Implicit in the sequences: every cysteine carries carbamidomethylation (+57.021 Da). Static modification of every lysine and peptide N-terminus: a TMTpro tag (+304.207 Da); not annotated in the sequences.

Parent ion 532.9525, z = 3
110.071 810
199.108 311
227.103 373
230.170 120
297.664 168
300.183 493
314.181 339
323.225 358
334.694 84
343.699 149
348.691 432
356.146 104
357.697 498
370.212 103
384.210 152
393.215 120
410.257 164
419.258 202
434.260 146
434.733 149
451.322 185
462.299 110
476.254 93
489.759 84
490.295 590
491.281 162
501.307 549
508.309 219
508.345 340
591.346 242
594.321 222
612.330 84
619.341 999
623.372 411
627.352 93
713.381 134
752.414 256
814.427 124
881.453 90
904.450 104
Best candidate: EGQPEEDGK [very high]
Mods: only the fixed ones
Molecular formula: C55[13C]14H111N13[15N]4O25
Residues the ladder does not order: none
Peak identities: 356.146 = internal-PEE, 434.260 = b1, 451.322 = y1, 489.759 = y6^2+, 491.281 = b2, 508.345 = y2, 591.346 = a3, 619.341 = b3, 623.372 = y3, 752.414 = y4, 881.453 = y5

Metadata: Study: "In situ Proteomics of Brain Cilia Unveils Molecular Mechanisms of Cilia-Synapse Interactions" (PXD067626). Species of origin: Mus musculus. Sample conditions: extract: streptavidin-enriched biotinylated proteins; fraction: fraction 1. Digestion of the proteins employed trypsin. Fragmentation method: HCD.